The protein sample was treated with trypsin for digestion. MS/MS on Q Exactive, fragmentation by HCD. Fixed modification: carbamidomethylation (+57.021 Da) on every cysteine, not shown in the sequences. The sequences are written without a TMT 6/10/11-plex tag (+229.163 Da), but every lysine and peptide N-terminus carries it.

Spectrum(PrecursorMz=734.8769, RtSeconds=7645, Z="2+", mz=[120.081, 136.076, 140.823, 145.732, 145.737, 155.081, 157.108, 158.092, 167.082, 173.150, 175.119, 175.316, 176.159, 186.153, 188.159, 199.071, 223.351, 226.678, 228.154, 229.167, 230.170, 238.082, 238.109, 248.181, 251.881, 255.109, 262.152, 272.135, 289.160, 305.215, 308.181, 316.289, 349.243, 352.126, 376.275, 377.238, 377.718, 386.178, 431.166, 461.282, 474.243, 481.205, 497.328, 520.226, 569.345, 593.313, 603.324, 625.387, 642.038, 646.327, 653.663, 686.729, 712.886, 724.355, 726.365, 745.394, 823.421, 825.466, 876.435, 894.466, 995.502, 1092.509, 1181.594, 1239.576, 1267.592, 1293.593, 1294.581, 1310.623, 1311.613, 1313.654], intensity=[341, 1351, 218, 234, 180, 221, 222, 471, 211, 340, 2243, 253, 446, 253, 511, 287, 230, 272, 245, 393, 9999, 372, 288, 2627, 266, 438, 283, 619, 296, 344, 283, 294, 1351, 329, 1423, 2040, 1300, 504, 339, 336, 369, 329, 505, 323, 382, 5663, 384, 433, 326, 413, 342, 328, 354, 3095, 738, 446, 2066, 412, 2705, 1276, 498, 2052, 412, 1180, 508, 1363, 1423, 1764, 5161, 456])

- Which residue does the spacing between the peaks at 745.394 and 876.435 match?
  Gap: 131.041 | Match: methionine (M) | Residue mass: 131.040

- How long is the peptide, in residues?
  The peptide is 11 residues long.

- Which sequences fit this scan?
  FTDMVATANNR
Confidence: 99%

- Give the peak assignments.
  m/z 120.081: imm F
m/z 157.108: y1-H2O
m/z 158.092: y1-NH3
m/z 175.119: y1
m/z 230.170: intact tag
m/z 272.135: y2-NH3
m/z 289.160: y2
m/z 349.243: a1
m/z 377.238: b1
m/z 386.178: y3-NH3
m/z 474.243: y4
m/z 593.313: b3
m/z 646.327: y6
m/z 724.355: b4
m/z 726.365: p-NH3++
m/z 745.394: y7
m/z 823.421: b5
m/z 876.435: y8
m/z 894.466: b6
m/z 995.502: b7
m/z 1092.509: y10

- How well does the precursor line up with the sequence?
  The computed m/z is 734.8744; the error is therefore +3.4 ppm.

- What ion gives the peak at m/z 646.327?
  m/z 646.327 is identified as y6, representing the last 6 residues (ATANNR), charge 1+.

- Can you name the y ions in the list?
  y1, y2, y4, y6, y7, y8 and y10.

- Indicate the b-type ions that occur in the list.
  b1, b3, b4, b5, b6 and b7.